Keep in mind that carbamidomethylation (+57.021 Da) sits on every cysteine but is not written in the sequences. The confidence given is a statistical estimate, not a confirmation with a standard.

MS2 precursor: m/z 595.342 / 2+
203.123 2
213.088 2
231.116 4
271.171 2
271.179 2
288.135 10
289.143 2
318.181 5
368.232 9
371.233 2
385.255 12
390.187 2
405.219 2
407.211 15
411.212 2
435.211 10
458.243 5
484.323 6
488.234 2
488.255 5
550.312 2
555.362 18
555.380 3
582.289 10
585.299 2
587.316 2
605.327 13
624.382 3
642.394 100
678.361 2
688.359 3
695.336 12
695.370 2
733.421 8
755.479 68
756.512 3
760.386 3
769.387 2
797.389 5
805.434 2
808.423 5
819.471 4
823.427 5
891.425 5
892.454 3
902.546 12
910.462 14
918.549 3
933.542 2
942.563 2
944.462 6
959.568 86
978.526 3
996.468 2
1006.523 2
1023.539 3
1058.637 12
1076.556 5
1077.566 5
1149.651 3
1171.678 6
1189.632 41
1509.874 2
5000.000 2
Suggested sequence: MVGFISAVPIR [high]
Chemical formula: C55H92N14O13S; Share of listed intensity explained: 64%; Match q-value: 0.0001; Stretches of unproven order: P9-R11
Identified fragments: y3 = 385.255, y4 = 484.323, y5 = 555.362, y6 = 642.394, y7 = 755.479, y8 = 902.546, y9 = 959.568, y10 = 1058.637, b2 = 231.116, b3 = 288.135, b4 = 435.211, b8 = 805.434, y2-NH3 = 271.179, y3-NH3 = 368.232, y6-H2O = 624.382, b7-H2O = 688.359, a2 = 203.123, a4 = 407.211, int GFI = 318.181

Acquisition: The sample was taken from Adineta vaga. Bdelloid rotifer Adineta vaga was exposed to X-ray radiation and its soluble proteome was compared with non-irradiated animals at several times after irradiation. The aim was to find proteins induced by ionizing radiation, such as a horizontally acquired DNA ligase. Sample conditions: material: whole animal soluble protein extract. The digest was prepared with trypsin. Acquisition instrument: timsTOF Pro.